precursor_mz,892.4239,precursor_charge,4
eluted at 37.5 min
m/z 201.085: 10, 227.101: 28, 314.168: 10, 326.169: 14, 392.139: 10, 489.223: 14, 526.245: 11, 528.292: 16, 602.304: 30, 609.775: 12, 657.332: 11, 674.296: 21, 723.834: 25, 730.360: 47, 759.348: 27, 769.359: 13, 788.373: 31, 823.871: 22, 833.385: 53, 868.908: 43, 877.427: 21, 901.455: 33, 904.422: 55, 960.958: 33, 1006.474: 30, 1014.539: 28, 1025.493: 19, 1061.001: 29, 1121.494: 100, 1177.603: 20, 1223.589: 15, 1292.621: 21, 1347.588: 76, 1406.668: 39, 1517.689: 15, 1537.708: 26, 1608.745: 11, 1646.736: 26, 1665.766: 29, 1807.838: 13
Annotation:
528.29,y4
657.33,y5 +E
788.37,y6 +M
901.46,y7 +L
1014.54,y8 +L
1177.60,y9 +Y
1292.62,y10 +D
1406.67,y11 +N
1537.71,y12 +M
769.36,y12(2+)
1608.75,y13 +A
1665.77,y14 +G
833.39,y14(2+)
868.91,y15(2+) +A
1807.84,y16 +A
904.42,y16(2+)
960.96,y17(2+) +I
1025.49,y18(2+) +E
1061.00,y19(2+) +A
1223.59,y22(2+) +PEV
489.22,b4
602.30,b5 +I
730.36,b6 +Q
877.43,b7 +F
1006.47,b8 +E
1121.49,b9 +D
609.78,b10(2+) +P
1347.59,b11 +E
674.30,b11(2+)
723.83,b12(2+) +V
1517.69,b13 +A
759.35,b13(2+)
1646.74,b14 +E
823.87,b14(2+)
201.09,internal AE
227.10,internal PE
314.17,internal AEI
326.17,internal PEV
392.14,internal FED
526.25,internal PEVAE
Best hit: HFGFIQFEDPEVAEIAAGAMNDYLLMEHMLK
Confidence: 99%
Modified residues: none
Calculated monoisotopic mass: 3565.6720 Da
Intensity explained: 100%
Source protein: AT5g04600/T32M21_200 (T32M21_200, Q9LZ65)
Precursor neutral mass: 3565.666 Da
Residues the ladder does not order: H1-F4, H28-K31

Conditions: Sample from Arabidopsis thaliana. enzyme=trypsin.